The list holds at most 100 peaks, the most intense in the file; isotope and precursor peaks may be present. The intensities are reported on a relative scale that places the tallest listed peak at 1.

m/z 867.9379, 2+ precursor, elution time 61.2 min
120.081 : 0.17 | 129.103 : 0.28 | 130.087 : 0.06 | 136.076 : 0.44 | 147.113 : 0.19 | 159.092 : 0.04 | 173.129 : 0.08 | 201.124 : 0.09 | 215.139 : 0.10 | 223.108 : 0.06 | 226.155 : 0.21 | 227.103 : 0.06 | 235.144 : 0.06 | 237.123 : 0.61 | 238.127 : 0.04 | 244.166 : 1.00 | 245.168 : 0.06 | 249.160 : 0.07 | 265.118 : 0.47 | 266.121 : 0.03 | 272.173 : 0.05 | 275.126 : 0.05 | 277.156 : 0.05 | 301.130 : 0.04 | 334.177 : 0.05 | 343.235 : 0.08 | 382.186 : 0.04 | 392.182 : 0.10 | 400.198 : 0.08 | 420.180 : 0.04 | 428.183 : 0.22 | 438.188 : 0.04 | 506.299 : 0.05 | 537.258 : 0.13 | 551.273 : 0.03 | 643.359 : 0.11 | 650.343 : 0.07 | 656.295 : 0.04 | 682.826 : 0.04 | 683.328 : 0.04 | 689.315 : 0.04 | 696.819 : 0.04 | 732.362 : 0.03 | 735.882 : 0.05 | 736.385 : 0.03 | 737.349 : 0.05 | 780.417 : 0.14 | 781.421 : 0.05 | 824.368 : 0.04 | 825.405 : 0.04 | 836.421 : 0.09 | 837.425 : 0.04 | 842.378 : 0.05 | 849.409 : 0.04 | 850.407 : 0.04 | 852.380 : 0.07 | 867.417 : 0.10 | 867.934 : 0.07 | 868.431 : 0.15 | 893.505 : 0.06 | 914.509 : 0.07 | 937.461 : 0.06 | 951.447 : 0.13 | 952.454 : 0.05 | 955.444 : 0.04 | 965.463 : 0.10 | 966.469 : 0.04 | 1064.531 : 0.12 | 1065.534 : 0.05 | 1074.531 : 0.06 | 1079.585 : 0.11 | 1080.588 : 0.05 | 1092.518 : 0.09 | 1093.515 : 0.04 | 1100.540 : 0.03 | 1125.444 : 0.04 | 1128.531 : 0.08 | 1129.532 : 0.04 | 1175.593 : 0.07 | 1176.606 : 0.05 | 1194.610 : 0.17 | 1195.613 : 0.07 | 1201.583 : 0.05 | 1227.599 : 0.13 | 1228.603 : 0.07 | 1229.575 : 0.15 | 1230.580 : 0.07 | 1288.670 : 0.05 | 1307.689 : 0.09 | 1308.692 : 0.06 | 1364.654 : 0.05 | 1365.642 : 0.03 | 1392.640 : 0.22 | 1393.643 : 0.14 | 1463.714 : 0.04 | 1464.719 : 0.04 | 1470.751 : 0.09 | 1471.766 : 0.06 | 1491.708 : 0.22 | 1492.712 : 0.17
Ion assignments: y1 +K = 147.113 | y2 +P = 244.166 | y3 +V = 343.235 | y4 +Y = 506.299 | y5 +H = 643.359 | y6 +H = 780.417 | y7 +I = 893.505 | y8 +W = 1079.585 | y9 +D = 1194.610 | y10 +L = 1307.689 | y11 +Y = 1470.751 | y11 2+ = 735.882 | b2 +TY = 265.118 | b3 +Y = 428.183 | b5 +LD = 656.295 | b6 +W = 842.378 | b8 +IH = 1092.518 | b9 +H = 1229.575 | b10 +Y = 1392.640 | b10 2+ = 696.819 | b11 +V = 1491.708 | y1-H2O = 129.103 | y1-NH3 = 130.087 | y2-H2O = 226.155 | b6-H2O = 824.368 | b7-H2O = 937.461 | b11-H2O 2+ = 737.349 | a2 = 237.123 | a9 = 1201.583 | a10 = 1364.654 | a11 = 1463.714 | prec 2+ = 867.934 | int(YL-CO) = 249.160 | int(HH) = 275.126 | int(YL) = 277.156 | int(HY) = 301.130 | int(YLD) = 392.182 | int(HYV) = 400.198 | int(HHY) = 438.188 | int(HHYV) = 537.258 | int(IHHY) = 551.273 | Imm-Y = 136.076 | Imm-W = 159.092 | a2 iso1 = 238.127 | y2 iso1 = 245.168 | b2 iso1 = 266.121 | y11 2+ iso1 = 736.385 | y6 iso1 = 781.421 | y8 iso1 = 1080.588 | b8 iso1 = 1093.515 | y9 iso1 = 1195.613 | b9 iso1 = 1230.580 | y10 iso1 = 1308.692 | b10 iso1 = 1393.643 | a11 iso1 = 1464.719 | y11 iso1 = 1471.766 | b11 iso1 = 1492.712
Matches: {"TYYLDWIHHYVPK": "99%"}
PTMs: none
Chemical formula: C86H115N19O20
Matched intensity: 71%
Cleavage: one end was not made by the enzyme

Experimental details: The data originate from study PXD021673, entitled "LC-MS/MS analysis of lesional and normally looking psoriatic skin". The material is from Homo sapiens. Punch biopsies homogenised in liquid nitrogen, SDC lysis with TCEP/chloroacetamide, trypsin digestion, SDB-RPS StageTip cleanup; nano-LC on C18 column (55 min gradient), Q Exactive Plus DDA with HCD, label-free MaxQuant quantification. Sample conditions: material: healthy skin; clinical group: healthy volunteer. The digesting enzyme was trypsin. Fragmentation | HCD.